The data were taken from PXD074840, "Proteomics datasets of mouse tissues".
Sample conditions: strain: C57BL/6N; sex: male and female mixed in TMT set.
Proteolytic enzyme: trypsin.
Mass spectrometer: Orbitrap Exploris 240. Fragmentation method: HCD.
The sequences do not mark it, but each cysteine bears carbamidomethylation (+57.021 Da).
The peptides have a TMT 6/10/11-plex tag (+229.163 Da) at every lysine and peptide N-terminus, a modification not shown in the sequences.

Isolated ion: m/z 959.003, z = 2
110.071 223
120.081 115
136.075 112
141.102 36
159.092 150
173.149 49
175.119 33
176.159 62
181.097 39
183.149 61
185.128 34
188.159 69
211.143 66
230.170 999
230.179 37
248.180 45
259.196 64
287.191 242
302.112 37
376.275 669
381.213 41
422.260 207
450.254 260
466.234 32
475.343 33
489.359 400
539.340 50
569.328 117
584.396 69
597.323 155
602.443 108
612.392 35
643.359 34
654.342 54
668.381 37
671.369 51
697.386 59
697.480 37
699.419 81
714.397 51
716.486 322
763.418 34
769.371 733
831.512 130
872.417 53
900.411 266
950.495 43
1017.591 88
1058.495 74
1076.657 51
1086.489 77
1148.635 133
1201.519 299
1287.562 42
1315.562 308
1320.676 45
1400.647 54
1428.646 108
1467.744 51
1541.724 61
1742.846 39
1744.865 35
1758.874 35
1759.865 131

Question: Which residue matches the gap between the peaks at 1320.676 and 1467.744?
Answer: Observed 147.068, residue mass 147.068, matched to phenylalanine (F).

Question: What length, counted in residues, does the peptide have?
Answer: 12 residues in total.

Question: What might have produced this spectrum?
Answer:
#1 GYFGDMWDNILK, probability 99%

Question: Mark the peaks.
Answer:
  376.275 y_1
  489.359 y_2
  602.443 y_3
  716.486 y_4
  831.512 y_5
  1017.591 y_6
  1148.635 y_7
  1320.676 y_9
  1467.744 y_10
  287.191 b_1
  450.254 b_2
  597.323 b_3
  654.342 b_4
  769.371 b_5
  900.411 b_6
  1086.489 b_7
  1201.519 b_8
  1315.562 b_9
  1428.646 b_10
  1541.724 b_11
  259.196 a_1
  422.260 a_2
  569.328 a_3
  872.417 a_6
  1058.495 a_7
  1287.562 a_9
  1400.647 a_10
  950.495 prec-NH3 2+
  302.112 int WD
  120.081 imm. F
  136.075 imm. Y
  159.092 imm. W
  230.170 cleaved tag